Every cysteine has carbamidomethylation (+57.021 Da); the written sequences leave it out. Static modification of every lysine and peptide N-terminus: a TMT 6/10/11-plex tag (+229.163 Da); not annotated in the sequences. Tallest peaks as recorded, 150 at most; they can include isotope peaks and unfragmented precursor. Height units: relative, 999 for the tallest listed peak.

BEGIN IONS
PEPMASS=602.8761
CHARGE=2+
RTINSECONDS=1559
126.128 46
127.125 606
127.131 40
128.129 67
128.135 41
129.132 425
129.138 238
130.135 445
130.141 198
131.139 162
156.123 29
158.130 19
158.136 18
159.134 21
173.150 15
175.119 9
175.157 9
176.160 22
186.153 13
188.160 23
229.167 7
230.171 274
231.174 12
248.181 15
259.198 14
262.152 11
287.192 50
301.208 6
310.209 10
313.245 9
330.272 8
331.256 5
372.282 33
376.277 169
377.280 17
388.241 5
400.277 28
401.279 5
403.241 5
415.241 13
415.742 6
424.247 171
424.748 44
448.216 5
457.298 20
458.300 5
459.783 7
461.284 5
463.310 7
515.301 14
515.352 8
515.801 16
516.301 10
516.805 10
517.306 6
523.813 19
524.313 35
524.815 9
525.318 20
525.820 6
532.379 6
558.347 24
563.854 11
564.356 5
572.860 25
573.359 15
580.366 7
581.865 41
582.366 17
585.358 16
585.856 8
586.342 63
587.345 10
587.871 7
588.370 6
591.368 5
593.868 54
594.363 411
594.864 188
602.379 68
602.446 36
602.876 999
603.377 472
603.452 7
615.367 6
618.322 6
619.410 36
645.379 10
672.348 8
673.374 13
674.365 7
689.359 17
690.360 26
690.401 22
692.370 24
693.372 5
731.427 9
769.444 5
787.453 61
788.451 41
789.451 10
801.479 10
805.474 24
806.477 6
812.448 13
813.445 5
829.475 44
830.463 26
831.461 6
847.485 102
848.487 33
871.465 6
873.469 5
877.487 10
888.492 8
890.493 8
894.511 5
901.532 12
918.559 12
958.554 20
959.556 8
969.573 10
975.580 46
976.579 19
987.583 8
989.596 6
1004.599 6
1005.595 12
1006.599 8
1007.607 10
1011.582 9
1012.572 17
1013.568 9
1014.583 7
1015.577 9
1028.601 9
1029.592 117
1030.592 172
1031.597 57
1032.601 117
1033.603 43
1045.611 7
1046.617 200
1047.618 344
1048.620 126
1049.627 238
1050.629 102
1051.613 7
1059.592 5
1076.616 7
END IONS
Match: GLGESRK (very high)
Elemental formula: C46[13C]8H95N13[15N]2O15 | Calculated mass: 1203.7341 Da | Source protein: Myelin protein P0 (Mpz, P27573) | Location: 239-245 | Order taken from the database: none
Fragment assignments: 376.277 [y1] | 532.379 [y2] | 619.410 [y3] | 805.474 [y5] | 403.241 [y5^2+] | 918.559 [y6] | 459.783 [y6^2+] | 287.192 [b1] | 400.277 [b2] | 457.298 [b3] | 586.342 [b4] | 673.374 [b5] | 829.475 [b6] | 415.241 [b6^2+] | 515.352 [y2-17] | 731.427 [y4-17] | 901.532 [y6-17] | 812.448 [b6-17] | 259.198 [a1] | 372.282 [a2] | 558.347 [a4] | 645.379 [a5] | 801.479 [a6] | 593.868 [precursor-18^2+] | 594.363 [precursor-17^2+] | 602.876 [precursor^2+] | 230.171 [intact tag] | 126.128 [reporter ion] | 127.125 [reporter ion] | 127.131 [reporter ion] | 128.129 [reporter ion] | 128.135 [reporter ion] | 129.132 [reporter ion] | 129.138 [reporter ion] | 130.135 [reporter ion] | 130.141 [reporter ion] | 131.139 [reporter ion] | 231.174 [intact tag isotope] | 377.280 [y1 isotope] | 401.279 [b2 isotope] | 415.742 [b6^2+ isotope] | 458.300 [b3 isotope] | 587.345 [b4 isotope] | 594.864 [precursor-17^2+ isotope] | 603.377 [precursor^2+ isotope] | 806.477 [y5 isotope] | 813.445 [b6-17 isotope]
Likely interfering peptide: ASQVQSK/2 at m/z 603.37, with 388.241 [b2] | 463.310 [y2] | 516.301 [b3] | 591.368 [y3] | 615.367 [b4] | 830.463 [b6]

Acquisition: Species: Mus musculus. The sample: material: spinal cord, Triton X-100 insoluble fraction; extract: 0.5% Triton X-100 insoluble fraction. The enzyme used for digestion was trypsin. Measured on Orbitrap Fusion Lumos.